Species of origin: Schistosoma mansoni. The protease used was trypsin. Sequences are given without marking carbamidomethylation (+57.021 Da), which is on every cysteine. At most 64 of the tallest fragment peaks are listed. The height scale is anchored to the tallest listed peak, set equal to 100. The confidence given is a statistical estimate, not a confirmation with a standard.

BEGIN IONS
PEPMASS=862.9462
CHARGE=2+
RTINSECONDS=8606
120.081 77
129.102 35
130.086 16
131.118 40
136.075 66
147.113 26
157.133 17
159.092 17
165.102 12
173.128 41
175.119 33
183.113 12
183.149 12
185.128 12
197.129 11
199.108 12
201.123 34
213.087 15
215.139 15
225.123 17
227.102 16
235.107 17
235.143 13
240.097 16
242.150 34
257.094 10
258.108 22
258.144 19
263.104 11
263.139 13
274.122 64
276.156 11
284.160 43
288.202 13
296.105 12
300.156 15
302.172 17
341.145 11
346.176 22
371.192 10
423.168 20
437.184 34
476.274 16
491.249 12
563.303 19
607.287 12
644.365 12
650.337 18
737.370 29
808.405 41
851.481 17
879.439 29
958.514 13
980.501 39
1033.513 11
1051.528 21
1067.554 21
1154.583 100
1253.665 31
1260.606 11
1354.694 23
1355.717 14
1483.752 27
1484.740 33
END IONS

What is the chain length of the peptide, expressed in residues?
14 amino acid residues.

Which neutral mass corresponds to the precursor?
M = (m/z − 1.00728) × 2 = 1723.878 Da.

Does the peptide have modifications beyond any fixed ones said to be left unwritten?
No modifications to list.

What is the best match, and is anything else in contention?
  LQETVSSEYITWLR	99%

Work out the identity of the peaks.
175.119 is y1 | 288.202 is y2 | 851.481 is y6 | 1067.554 is y8 | 1154.583 is y9 | 1253.665 is y10 | 1354.694 is y11 | 1483.752 is y12 | 242.150 is b2 | 371.192 is b3 | 225.123 is b2-NH3 | 136.075 is Imm-Y | 159.092 is Imm-W

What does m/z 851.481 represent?
The ion at m/z 851.481 is y6, corresponding to the last 6 residues (YITWLR), charge 1+.